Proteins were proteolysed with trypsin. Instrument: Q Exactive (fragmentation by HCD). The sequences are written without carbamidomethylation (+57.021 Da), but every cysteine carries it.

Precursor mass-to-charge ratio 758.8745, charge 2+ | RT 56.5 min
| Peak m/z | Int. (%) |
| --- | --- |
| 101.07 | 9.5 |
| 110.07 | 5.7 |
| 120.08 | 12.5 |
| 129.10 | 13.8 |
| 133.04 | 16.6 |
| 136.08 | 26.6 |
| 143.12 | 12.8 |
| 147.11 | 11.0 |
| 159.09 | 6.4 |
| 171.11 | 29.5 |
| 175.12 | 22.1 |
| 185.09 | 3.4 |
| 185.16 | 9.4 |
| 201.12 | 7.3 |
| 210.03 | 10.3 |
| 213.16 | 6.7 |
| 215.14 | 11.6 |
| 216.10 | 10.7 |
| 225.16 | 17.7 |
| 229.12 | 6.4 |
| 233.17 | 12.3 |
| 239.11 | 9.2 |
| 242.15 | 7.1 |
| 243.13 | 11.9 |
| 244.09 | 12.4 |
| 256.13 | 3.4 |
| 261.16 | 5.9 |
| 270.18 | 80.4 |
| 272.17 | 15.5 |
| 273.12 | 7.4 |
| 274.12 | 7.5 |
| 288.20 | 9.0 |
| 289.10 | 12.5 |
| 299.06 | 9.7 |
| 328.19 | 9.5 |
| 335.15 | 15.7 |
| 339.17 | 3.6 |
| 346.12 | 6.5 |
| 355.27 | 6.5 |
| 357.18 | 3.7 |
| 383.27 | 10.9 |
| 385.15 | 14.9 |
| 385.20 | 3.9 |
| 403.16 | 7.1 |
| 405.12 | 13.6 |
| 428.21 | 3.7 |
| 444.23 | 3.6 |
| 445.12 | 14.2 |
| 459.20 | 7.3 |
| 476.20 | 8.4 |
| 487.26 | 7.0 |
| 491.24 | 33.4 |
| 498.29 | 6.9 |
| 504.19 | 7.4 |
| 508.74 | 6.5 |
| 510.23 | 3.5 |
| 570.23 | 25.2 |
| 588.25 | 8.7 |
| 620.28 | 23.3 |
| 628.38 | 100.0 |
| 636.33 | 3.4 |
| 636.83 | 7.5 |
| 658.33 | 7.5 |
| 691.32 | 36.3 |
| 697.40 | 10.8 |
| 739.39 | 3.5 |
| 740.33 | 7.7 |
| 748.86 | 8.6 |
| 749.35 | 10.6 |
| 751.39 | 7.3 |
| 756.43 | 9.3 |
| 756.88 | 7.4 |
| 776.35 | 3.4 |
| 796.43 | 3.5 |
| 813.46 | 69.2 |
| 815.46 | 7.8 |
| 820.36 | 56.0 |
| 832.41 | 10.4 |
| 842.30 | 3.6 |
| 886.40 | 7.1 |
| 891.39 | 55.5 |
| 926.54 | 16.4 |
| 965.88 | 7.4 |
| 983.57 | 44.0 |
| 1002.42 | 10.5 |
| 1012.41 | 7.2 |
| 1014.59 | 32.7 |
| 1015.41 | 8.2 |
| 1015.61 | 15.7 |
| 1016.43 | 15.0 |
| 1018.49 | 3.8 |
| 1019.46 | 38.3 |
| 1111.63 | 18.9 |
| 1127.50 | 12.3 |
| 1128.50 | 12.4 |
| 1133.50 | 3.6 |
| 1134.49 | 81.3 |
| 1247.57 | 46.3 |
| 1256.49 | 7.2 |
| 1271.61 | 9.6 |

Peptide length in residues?
14 residues long.

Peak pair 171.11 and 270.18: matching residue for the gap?
gap=99.07; residue=valine (V); residue mass=99.07

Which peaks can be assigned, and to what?
175.12 → y1 +R
335.15 → y2 +C
491.24 → y4 +GV
620.28 → y5 +E
691.32 → y6 +A
820.36 → y7 +E
891.39 → y8 +A
1019.46 → y9 +Q
510.23 → y9²⁺
1134.49 → y10 +D
1247.57 → y11 +L
171.11 → b2 +GL
270.18 → b3 +V
383.27 → b4 +L
498.29 → b5 +D
1002.42 → y9-NH3
143.12 → a2
355.27 → a4
328.19 → int(VLD)
357.18 → int(LDQ)
428.21 → int(LDQA)
101.07 → immonium Q
133.04 → immonium C(cam)

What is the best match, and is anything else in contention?
1. GLVLDQAEAEGVCR: 0.99

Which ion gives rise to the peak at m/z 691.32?
The m/z 691.32 peak is y6, meaning the last 6 residues (AEGVCR), charge 1+.

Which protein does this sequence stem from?
Calcyphosin (CAPS, Q13938), residues 140 to 153.